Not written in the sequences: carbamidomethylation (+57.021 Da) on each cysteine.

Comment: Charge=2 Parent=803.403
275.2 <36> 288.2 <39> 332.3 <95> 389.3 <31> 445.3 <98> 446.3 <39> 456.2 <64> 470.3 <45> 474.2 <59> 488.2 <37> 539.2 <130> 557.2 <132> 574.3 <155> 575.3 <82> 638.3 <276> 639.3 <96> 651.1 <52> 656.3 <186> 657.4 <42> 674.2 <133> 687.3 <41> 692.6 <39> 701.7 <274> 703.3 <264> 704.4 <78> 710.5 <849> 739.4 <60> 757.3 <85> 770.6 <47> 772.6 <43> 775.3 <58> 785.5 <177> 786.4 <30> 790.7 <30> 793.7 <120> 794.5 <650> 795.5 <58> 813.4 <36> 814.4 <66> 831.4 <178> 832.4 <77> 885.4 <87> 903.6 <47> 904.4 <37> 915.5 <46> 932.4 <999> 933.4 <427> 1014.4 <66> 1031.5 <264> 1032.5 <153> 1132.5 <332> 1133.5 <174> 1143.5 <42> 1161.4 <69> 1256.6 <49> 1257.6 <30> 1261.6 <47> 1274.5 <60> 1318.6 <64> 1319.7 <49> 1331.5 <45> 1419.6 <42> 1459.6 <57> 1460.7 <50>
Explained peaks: 275.2 y3; 332.3 y4; 445.3 y5; 574.3 y6; 703.3 y7; 831.4 y8; 932.4 y9; 1031.5 y10; 1132.5 y11; 1261.6 y12; 1318.6 y13; 1419.6 y14; 710.5 y14++; 288.2 b3; 474.2 b5; 575.3 b6; 674.2 b7; 775.3 b8; 1032.5 b10; 1161.4 b11; 1274.5 b12; 1331.5 b13; 1459.6 b15; 813.4 y8-H2O; 814.4 y8-NH3; 915.5 y9-NH3; 456.2 b5-H2O; 656.3 b7-H2O; 757.3 b8-H2O; 885.4 b9-H2O; 1143.5 b11-H2O; 1256.6 b12-H2O; 557.2 b6-H2O or y6-NH3; 794.5 precursor-H2O++; 657.4 b7-H2O iso1; 704.4 y7 iso1; 832.4 y8 iso1; 933.4 y9 iso1; 1133.5 y11 iso1; 1319.7 y13 iso1; 1460.7 b15 iso1
Putative peptide: SVTGETVTQEELGGAK (confidence 99%)
Modifications: none
Chemical formula: C66H112N18O28
Theoretical neutral mass: 1604.7893 Da
Explained intensity: 78%
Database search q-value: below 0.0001
Observed mass: 1604.791 Da
Residues the ladder does not order: S1-V2, G14-A15

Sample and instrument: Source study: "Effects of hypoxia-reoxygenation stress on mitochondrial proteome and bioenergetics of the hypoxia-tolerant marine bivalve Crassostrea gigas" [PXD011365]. Taxonomy: Magallana gigas. Sample conditions: material: gill mitochondria; extract: phosphoprotein-enriched mitochondrial proteins. The peptides come from proteins digested with trypsin. MS2 resolution: low (0.5 m/z tolerance).